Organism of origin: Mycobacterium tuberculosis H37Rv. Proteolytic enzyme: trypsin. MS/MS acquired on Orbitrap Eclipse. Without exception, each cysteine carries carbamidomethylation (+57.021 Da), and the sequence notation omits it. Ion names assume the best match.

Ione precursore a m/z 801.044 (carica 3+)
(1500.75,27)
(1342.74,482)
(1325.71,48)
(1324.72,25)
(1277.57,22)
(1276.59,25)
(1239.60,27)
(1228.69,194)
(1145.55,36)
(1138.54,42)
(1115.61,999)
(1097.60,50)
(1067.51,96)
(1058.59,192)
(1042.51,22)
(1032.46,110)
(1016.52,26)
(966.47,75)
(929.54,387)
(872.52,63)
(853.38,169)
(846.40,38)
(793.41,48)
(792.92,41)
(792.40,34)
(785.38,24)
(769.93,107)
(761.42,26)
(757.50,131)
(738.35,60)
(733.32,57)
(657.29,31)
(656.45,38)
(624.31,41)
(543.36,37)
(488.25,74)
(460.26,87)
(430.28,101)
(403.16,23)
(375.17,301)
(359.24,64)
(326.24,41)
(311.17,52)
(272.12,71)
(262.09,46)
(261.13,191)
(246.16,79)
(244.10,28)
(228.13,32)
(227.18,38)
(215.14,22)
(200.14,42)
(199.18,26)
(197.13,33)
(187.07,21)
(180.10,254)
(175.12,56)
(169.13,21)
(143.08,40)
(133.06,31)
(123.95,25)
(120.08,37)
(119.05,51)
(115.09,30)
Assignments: {"853.38": "y8", "1067.51": "y10", "966.47": "y9", "272.12": "b3", "738.35": "y7", "175.12": "y1", "1138.54": "y11", "624.31": "y6", "143.08": "b2", "120.08": "imm. F", "115.09": "a2", "1239.60": "y12", "785.38": "b8"}
Leading candidate: AAEIDEGVFETTATIDNGSFGTR, fairly confident, 90%
Theoretical neutral mass: 2400.1081 Da; Explained intensity: 13%; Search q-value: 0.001; From protein: Polyribonucleotide nucleotidyltransferase (pnp, P9WI57); Residues: 3-25; Order not fixed by the main ion series: I4-V8, F9-T11, G18-T22